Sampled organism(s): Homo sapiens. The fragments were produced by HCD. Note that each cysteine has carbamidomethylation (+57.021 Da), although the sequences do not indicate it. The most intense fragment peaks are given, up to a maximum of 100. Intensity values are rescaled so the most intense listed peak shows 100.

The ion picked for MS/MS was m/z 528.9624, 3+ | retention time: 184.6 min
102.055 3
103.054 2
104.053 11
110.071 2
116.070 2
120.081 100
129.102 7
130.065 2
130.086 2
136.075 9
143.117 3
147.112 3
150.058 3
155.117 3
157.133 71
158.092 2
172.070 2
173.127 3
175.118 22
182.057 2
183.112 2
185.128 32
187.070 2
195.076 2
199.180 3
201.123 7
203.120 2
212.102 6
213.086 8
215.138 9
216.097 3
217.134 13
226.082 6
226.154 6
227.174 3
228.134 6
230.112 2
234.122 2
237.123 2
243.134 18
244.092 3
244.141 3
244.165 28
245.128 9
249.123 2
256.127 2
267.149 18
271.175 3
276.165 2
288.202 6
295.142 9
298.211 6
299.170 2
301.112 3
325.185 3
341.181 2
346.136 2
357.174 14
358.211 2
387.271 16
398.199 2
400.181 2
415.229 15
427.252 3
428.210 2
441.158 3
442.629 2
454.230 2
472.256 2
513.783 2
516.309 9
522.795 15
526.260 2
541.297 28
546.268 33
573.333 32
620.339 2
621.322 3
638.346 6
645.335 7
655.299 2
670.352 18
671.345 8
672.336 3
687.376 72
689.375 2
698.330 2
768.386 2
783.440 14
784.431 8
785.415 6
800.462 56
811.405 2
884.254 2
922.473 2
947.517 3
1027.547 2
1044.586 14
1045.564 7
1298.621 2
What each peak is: imm(E) 102.055, imm(F) 120.081, a2 157.133, y1-NH3 158.092, int NG 172.070, y1 175.118, b2 185.128, int GE 187.070, int II-CO 199.180, int NP 212.102, int IE-CO 215.138, int EN-CO 216.097, int PF-CO 217.134, int EN-H2O 226.082, int II 227.174, int LN 228.134, int IE 243.134, int EN 244.092, int PF 245.128, y2-NH3 271.175, y2 288.202, b3 298.211, int NGE 301.112, int IEN 357.174, int PFL 358.211, y3 387.271, int NGEV 400.181, b4 427.252, int IENP 454.230, int NPFL 472.256, y9-H2O 2+ 513.783, y4 516.309, y9 2+ 522.795, b5 541.297, y5 573.333, b6-H2O 620.339, b6-NH3 621.322, b6 638.346, y6-NH3 670.352, y6 687.376, b7-NH3 768.386, y7-NH3 783.440, b7 785.415, y7 800.462, y8 947.517, y9-NH3 1027.547, y9 1044.586
Peptide call: AIIENPFLNGEVIR
Assignment confidence: 99%
Not ruled out: none
Chemical formula: C72H117N19O21 | Protein: 3-hydroxyacyl-CoA dehydrogenase type-2 (HSD17B10, Q99714) | Organism: Homo sapiens | Neutral mass: 1583.865 Da | Order not fixed by the main ion series: A1-I2